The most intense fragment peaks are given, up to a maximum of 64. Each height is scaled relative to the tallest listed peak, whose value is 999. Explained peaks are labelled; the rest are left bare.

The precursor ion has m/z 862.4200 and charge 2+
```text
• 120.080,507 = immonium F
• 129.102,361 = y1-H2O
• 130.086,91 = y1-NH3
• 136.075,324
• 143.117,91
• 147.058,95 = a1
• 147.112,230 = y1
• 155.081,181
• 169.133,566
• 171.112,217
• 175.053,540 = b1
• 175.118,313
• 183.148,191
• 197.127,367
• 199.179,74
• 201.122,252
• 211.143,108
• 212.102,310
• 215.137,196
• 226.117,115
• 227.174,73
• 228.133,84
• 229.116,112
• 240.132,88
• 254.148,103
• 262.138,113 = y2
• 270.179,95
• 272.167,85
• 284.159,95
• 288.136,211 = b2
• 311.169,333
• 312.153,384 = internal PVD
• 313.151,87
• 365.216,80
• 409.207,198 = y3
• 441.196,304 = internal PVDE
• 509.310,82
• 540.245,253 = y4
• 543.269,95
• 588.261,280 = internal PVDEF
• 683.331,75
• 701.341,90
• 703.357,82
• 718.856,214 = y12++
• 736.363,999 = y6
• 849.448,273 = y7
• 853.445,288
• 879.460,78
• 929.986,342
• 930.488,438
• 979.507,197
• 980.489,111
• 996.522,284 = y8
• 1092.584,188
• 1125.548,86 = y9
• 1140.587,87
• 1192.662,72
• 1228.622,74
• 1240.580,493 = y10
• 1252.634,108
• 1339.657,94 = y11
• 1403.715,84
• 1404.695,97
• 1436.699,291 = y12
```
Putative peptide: (+43.01)-MLPVDEFLPVMFDK [0.99]
Modifications: carbamylation on the N-terminus
Formula: C80H122N16O22S2
Bonds covered: 12 of 13
Protein: Procollagen galactosyltransferase 1 (COLGALT1, Q8NBJ5)
Taxon: Homo sapiens

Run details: The sample analysed here came from Homo sapiens. Conditions of this sample: run type: fraction series; strain: HEK293; material: cells; dose: 1 mg peptide; fraction: 01. Digestion of the proteins employed trypsin. Fragmentation was done with HCD.